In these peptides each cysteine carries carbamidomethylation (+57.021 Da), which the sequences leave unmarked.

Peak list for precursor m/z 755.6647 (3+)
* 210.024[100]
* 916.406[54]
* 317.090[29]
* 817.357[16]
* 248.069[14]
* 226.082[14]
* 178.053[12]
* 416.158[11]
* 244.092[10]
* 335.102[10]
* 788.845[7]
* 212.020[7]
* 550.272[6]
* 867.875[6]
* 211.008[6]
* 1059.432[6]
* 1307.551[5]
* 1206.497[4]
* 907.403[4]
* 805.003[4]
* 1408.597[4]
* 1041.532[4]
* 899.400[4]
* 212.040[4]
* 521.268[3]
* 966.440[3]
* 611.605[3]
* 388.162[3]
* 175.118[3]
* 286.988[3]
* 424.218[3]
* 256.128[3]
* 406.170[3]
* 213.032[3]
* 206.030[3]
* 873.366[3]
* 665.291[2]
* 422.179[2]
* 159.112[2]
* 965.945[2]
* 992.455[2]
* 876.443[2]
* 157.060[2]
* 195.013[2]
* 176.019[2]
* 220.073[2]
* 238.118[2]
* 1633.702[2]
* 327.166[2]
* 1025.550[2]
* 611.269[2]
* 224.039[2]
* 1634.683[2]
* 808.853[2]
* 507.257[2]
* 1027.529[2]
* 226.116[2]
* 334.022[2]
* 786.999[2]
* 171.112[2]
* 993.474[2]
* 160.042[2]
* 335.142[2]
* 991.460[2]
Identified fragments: y1 at 175.12 | a2 at 220.07 | internal-GPA at 226.12 | internal-PTG-H2O at 238.12 | b2 at 248.07 | internal-PTG at 256.13 | b3-H2O at 317.09 | internal-TGPA at 327.17 | b3 at 335.10 | b4-H2O at 416.16 | y3 at 422.18 | internal-PTGPA at 424.22 | y4 at 550.27 | y13^2+ at 788.85 | y14^2+ at 817.36 | y15^2+ at 867.88 | y7 at 899.40 | y16-H2O^2+ at 907.40 | y16^2+ at 916.41 | y17^2+ at 965.95 | y17^2+ isotope at 966.44 | y8 at 1059.43 | y9 at 1206.50 | y10 at 1307.55 | y11 at 1408.60 | y14 at 1633.70
Candidate sequences:
- SCSVPTGPATTFCSFDKSCR (0.99)
Chemical formula: C93H145N27O33S3 | Theoretical neutral mass: 2263.9660 Da | Mass error: +2.8 ppm | Share of listed intensity explained: 48% | Backbone bonds with an ion: 14 of 19 | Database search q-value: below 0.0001 | Source protein: Keratin-associated protein 3-1 (KRTAP3-1, Q9BYR8) | Species: Homo sapiens | Observed mass: 2263.972 Da

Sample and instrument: The study's record names Homo sapiens and Mus musculus. Proteins were digested with trypsin. Spectra from Q Exactive.